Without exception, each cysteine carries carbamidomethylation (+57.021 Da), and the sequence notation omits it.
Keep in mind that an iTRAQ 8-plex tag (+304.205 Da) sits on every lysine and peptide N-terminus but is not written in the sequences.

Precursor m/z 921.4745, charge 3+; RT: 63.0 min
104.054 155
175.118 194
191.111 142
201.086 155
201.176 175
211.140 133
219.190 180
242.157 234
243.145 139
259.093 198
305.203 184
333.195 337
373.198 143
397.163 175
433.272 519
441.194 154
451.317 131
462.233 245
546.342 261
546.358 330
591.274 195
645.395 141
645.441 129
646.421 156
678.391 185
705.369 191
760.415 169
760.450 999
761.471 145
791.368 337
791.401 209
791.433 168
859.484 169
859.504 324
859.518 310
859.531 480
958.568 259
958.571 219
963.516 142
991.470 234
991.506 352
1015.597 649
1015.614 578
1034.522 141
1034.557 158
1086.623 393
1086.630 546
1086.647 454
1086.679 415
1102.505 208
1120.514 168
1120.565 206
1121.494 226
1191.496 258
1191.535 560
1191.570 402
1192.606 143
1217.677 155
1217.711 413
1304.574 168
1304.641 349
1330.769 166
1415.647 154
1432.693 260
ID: QLVDVVGAMLQIAEAESLEEGTR
Confidence: 0.99
Calculated mass: 2761.4475 Da; Error: -16.6 ppm; Intensity explained: 44%; Bond coverage: 18 of 22; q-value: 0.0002; Neutral mass: 2761.402 Da; Order not fixed by the main ion series: V3-D4, A15-E16, S17-L18, G21-T22
Marked peaks: 760.450 [b4], 1015.614 [b7], 1191.535 [y11], 433.272 [b1], 1086.647 [b8], 1304.641 [y12], 333.195 [y3], 546.358 [b2], 859.518 [b5], 1432.693 [y13], 462.233 [y4], 991.470 [y9], 958.571 [b6], 791.401 [y7], 1102.505 [y10-H2O], 259.093 [EE internal], 591.274 [y5], 175.118 [y1], 1120.514 [y10], 1330.769 [b10], 104.054 [M immonium], 201.086 [AE internal], 1217.677 [b9], 1415.647 [y13-NH3]

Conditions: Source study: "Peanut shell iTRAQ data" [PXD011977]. Sample species: Arachis hypogaea. Sample conditions: run type: fraction series; material: shell; extract: high-pH reversed-phase peptide fraction; itraq channels: mixed treatment conditions. Proteins were cut into peptides with trypsin. Instrument used: TripleTOF 5600.